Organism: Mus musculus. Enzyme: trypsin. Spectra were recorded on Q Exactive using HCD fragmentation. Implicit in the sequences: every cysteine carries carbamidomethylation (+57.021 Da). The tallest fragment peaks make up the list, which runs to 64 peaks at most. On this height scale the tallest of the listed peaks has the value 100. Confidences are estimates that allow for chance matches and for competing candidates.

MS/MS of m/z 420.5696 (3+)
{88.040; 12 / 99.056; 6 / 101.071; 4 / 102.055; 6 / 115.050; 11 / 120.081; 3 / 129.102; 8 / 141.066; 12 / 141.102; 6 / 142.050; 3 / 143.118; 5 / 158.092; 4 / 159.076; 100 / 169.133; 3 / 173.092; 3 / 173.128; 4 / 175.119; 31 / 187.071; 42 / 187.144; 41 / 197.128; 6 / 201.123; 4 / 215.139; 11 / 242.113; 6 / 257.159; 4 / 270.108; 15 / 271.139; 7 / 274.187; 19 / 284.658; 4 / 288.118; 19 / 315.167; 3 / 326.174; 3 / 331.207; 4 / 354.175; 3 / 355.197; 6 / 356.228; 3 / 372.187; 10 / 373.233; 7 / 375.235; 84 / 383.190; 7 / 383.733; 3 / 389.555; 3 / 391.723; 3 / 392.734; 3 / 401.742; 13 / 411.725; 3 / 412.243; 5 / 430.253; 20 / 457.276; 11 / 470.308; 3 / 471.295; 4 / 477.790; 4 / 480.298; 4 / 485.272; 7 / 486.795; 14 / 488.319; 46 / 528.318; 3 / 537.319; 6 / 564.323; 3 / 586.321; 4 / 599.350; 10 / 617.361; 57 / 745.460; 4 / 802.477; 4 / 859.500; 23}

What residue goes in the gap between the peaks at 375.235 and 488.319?
The gap amounts to 113.084; the matching residue is leucine or isoleucine (L/I) at residue mass 113.084.

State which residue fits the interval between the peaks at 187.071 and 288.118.
The interval measures 101.047 and matches threonine (T), residue mass 101.048.

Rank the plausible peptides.
DATLK[+114.0429]ELTVR
Estimated probability: 0.99

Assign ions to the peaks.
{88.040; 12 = a1 / 99.056; 6 = none / 101.071; 4 = none / 102.055; 6 = imm(E) / 115.050; 11 = none / 120.081; 3 = none / 129.102; 8 = none / 141.066; 12 = none / 141.102; 6 = none / 142.050; 3 = none / 143.118; 5 = none / 158.092; 4 = y1-NH3 / 159.076; 100 = a2 / 169.133; 3 = none / 173.092; 3 = AT internal / 173.128; 4 = TV-CO internal / 175.119; 31 = y1 / 187.071; 42 = b2 / 187.144; 41 = TL-CO internal / 197.128; 6 = TL-H2O internal / 201.123; 4 = TV internal / 215.139; 11 = TL internal / 242.113; 6 = none / 257.159; 4 = y2-NH3 / 270.108; 15 = b3-H2O / 271.139; 7 = none / 274.187; 19 = y2 / 284.658; 4 = none / 288.118; 19 = b3 / 315.167; 3 = none / 326.174; 3 = none / 331.207; 4 = none / 354.175; 3 = K[+114.0429]E-H2O internal / 355.197; 6 = none / 356.228; 3 = LK[+114.0429] internal / 372.187; 10 = K[+114.0429]E internal / 373.233; 7 = none / 375.235; 84 = y3 / 383.190; 7 = b4-H2O / 383.733; 3 = none / 389.555; 3 = none / 391.723; 3 = none / 392.734; 3 = none / 401.742; 13 = none / 411.725; 3 = none / 412.243; 5 = none / 430.253; 20 = y6(2+) / 457.276; 11 = TLK[+114.0429] internal / 470.308; 3 = y4-H2O / 471.295; 4 = y4-NH3 / 477.790; 4 = y7-H2O(2+) / 480.298; 4 = none / 485.272; 7 = LK[+114.0429]E internal / 486.795; 14 = y7(2+) / 488.319; 46 = y4 / 528.318; 3 = y8-H2O(2+) / 537.319; 6 = y8(2+) / 564.323; 3 = y9-NH3(2+) / 586.321; 4 = TLK[+114.0429]E internal / 599.350; 10 = y5-H2O / 617.361; 57 = y5 / 745.460; 4 = none / 802.477; 4 = none / 859.500; 23 = y6}